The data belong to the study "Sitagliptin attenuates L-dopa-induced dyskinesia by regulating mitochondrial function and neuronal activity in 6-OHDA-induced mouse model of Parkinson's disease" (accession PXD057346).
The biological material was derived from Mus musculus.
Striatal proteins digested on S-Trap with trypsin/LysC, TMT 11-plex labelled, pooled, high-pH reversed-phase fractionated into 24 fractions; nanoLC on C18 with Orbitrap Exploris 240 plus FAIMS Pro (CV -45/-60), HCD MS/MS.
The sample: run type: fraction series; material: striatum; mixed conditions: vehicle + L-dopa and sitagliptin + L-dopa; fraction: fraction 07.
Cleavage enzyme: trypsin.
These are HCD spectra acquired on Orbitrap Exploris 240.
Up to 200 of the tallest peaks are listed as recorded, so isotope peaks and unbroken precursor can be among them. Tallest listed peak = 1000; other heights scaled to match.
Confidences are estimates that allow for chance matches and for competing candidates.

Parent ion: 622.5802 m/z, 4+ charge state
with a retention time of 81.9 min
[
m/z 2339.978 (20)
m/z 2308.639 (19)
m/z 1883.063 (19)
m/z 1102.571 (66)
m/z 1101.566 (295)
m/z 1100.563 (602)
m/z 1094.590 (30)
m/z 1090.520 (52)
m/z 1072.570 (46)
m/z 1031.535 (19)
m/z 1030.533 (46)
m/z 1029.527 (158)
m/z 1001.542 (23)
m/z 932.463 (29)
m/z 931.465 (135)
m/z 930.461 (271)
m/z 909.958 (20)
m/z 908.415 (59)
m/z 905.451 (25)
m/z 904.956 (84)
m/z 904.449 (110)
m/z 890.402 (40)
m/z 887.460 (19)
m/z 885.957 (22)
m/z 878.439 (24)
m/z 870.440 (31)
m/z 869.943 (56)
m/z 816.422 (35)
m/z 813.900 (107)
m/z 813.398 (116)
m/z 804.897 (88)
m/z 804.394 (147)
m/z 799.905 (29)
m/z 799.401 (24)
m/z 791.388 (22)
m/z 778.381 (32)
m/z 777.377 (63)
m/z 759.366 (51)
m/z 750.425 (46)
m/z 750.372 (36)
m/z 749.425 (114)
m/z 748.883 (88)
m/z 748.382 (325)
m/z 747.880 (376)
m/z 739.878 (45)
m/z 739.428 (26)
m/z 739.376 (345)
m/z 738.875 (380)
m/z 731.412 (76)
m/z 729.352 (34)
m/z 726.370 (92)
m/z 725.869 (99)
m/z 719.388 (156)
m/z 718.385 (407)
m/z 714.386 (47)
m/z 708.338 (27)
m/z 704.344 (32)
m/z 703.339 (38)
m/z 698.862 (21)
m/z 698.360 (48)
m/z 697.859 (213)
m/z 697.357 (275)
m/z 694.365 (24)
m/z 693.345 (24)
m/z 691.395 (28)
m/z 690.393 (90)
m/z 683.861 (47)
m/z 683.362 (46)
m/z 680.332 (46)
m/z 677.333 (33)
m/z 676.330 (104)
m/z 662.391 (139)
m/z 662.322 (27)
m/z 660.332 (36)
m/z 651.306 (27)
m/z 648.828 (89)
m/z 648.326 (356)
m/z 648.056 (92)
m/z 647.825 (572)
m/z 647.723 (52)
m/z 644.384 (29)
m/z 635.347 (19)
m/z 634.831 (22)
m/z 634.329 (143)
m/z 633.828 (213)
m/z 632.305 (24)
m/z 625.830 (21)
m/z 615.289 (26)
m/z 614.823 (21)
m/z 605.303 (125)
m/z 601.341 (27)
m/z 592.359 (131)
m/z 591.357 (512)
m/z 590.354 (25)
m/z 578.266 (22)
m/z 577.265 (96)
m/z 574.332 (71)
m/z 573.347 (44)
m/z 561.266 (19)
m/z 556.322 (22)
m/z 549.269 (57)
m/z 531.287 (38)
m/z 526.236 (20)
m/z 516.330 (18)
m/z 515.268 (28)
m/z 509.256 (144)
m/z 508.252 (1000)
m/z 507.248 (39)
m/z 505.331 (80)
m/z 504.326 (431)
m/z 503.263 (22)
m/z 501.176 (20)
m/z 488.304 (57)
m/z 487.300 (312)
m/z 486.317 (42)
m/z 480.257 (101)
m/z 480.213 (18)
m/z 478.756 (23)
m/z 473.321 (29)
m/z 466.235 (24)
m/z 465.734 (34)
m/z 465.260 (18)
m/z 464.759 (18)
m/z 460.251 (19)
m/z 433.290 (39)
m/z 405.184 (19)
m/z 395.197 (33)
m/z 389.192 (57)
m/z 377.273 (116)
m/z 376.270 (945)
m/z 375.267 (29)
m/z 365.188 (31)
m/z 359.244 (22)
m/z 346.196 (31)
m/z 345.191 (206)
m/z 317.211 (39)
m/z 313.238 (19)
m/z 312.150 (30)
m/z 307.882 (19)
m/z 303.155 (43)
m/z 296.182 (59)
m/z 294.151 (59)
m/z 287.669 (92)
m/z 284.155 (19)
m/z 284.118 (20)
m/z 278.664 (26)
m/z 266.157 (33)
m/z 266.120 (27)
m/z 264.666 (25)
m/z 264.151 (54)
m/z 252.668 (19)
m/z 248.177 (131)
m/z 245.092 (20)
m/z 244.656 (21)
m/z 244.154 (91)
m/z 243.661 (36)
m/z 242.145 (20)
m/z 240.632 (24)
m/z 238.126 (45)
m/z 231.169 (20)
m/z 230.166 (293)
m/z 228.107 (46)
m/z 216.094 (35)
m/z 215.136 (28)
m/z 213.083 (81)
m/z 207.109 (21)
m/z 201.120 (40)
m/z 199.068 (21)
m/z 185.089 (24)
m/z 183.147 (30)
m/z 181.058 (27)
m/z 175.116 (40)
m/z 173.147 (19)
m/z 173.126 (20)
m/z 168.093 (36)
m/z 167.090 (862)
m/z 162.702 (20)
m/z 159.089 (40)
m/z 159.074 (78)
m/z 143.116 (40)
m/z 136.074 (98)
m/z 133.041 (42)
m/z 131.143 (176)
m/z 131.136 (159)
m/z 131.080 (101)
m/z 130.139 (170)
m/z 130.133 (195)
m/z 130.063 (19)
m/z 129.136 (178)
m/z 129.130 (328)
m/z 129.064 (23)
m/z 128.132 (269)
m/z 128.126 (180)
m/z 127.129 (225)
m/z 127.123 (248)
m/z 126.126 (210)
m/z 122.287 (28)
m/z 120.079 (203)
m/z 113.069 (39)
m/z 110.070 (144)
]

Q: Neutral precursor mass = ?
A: The calculation (m/z − 1.00728) × 4 returns 2486.292 Da.

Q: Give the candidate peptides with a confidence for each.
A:
1) [+229.1629]-DYPLPDVAH[+57.0215]VTMLSASQK[+229.1629] [0.90]

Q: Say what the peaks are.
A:
ion	m/z
y1	376.270
y2	504.326
y2^2	252.668
y3	591.357
y3^2	296.182
y4	662.391
y5	749.425
y8	1094.590
y10^2	694.365
b1	345.191
b2	508.252
b3	605.303
b4	718.385
b6	930.461
b7	1029.527
b8	1100.563
b9^2	647.825
b10^2	697.357
b11^2	747.880
b12^2	813.398
b13^2	869.943
y1-17	359.244
y2-18	486.317
y2-17	487.300
y2-17^2	244.154
y3-18	573.347
y3-17	574.332
y3-17^2	287.669
y4-18	644.384
y5-18	731.412
b11-18^2	738.875
b12-18^2	804.394
b14-18^2	904.449
a2	480.257
a4	690.393
a8	1072.570
internal-SA-28	131.080
internal-SA	159.074
internal-VT-28	173.126
internal-PD-28	185.089
internal-VT	201.120
internal-PD	213.083
internal-SQ	216.094
internal-AH[+57.0215]-28	238.126
internal-AH[+57.0215]	266.120
internal-H[+57.0215]V-28	266.157
internal-H[+57.0215]V	294.151
internal-PDV	312.150
internal-VAH[+57.0215]	365.188
internal-H[+57.0215]VT	395.197
internal-AH[+57.0215]VT	466.235
internal-DVAH[+57.0215]	480.213
internal-H[+57.0215]VTM	526.236
internal-PDVAH[+57.0215]	577.265
internal-PDVAH[+57.0215]V	676.330
imm. H	110.070
imm. Y	136.074
intact tag	230.166
tag reporter	126.126
tag reporter	127.123
tag reporter	127.129
tag reporter	128.126
tag reporter	128.132
tag reporter	129.130
tag reporter	129.136
tag reporter	130.133
tag reporter	130.139
tag reporter	131.136
tag reporter	131.143
intact tag iso1	231.169
y2-17^2 iso1	244.656
b1 iso1	346.196
y1 iso1	377.273
y2-17 iso1	488.304
y2 iso1	505.331
b2 iso1	509.256
internal-PDVAH[+57.0215] iso1	578.266
y3 iso1	592.359
b9^2 iso1	648.326
b9^2 iso2	648.828
internal-PDVAH[+57.0215]V iso1	677.333
a4 iso1	691.395
b10^2 iso1	697.859
b10^2 iso2	698.360
b10^2 iso3	698.862
b4 iso1	719.388
b11-18^2 iso1	739.376
b11-18^2 iso2	739.878
b11^2 iso1	748.382
b11^2 iso2	748.883
y5 iso1	750.425
b12-18^2 iso1	804.897
b12^2 iso1	813.900
b13^2 iso1	870.440
b14-18^2 iso1	904.956
b14-18^2 iso2	905.451
b6 iso1	931.465
b6 iso2	932.463
b7 iso1	1030.533
b7 iso2	1031.535
b8 iso1	1101.566
b8 iso2	1102.571

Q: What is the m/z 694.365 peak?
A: At m/z 694.365: y10^2, corresponding to the last 10 residues (HVTMLSASQK), charge 2+.